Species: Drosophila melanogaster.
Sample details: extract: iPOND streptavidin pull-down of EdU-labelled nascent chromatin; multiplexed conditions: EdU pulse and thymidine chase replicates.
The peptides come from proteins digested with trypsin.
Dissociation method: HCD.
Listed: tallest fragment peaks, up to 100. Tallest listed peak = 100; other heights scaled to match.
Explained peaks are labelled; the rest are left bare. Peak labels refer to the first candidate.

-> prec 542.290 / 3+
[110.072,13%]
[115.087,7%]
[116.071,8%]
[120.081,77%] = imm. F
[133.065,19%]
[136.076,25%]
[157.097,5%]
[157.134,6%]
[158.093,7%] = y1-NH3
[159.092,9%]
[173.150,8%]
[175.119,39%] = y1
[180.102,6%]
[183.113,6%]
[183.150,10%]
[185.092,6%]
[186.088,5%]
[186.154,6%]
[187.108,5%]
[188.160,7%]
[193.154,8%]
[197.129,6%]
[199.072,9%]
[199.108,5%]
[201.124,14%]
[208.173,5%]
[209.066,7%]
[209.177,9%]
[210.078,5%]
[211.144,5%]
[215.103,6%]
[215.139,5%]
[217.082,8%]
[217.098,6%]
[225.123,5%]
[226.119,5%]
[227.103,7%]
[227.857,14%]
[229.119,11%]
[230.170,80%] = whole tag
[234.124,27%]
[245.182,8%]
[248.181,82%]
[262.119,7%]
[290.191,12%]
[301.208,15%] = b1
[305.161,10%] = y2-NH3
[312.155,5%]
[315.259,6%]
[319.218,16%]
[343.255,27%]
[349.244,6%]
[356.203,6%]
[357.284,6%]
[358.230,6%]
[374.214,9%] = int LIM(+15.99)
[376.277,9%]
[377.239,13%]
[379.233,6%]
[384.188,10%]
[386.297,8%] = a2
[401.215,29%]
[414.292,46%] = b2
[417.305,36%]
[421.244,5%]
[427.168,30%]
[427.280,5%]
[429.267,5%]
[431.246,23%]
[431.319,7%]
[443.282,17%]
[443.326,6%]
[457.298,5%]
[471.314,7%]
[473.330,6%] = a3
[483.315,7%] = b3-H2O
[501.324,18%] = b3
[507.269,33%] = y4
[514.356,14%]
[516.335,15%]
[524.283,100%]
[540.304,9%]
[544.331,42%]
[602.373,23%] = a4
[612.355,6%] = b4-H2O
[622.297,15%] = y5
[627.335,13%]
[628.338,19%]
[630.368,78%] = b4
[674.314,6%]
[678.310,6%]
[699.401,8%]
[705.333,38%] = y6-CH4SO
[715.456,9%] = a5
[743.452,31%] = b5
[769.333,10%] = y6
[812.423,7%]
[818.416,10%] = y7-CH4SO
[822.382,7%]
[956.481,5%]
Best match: (+229.16)-AISELIM(+15.99)DGQFR 99%
Mods: a TMT 6/10/11-plex tag on the N-terminus and oxidation on M7
Theoretical neutral mass: 1623.8493 Da
Explained intensity: 37%
Backbone bonds with an ion: 9 of 11
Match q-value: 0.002
Neutral mass: 1623.848 Da
Residues the ladder does not order: G9-F11